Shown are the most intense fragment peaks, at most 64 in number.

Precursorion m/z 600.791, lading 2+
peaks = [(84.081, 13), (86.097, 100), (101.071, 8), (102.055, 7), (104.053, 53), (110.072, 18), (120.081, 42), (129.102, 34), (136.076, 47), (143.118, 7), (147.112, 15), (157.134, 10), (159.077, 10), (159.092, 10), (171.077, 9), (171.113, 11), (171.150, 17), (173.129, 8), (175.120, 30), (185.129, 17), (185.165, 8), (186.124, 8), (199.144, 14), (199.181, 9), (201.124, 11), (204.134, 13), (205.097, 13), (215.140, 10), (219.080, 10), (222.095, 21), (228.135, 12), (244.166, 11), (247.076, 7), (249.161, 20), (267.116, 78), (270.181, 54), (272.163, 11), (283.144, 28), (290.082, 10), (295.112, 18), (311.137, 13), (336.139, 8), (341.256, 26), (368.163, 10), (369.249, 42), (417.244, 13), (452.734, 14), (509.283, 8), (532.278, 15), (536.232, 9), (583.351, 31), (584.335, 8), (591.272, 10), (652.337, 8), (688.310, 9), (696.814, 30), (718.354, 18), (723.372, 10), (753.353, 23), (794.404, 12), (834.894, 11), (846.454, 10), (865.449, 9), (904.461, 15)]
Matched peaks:
84.081 imm K-NH3
86.097 imm L/I
104.053 imm M
120.081 imm F
129.102 y1-H2O+
147.112 y1+
205.097 b2+
272.163 int(ALS)
336.139 b3+
652.337 y6+
723.372 y7+
794.404 y8+
865.449 y9+
Candidates, best first:
1) FGMAAALSGTM(ox)K: 99%
Modifications: oxidation on M11 | Chemical formula: C51H85N13O16S2 | Share of listed intensity explained: 28% | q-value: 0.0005 | Organism: Psylliodes chrysocephalus | Residues the ladder does not order: F1-G2, L7-M11

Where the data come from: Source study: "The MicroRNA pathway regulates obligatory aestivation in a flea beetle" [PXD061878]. Species of origin: Psylliodes chrysocephalus. Conditions of this sample: material: whole body, adult females (pool of 4). Digestion: trypsin. For these measurements the instrument was Q Exactive and fragmentation was done by HCD.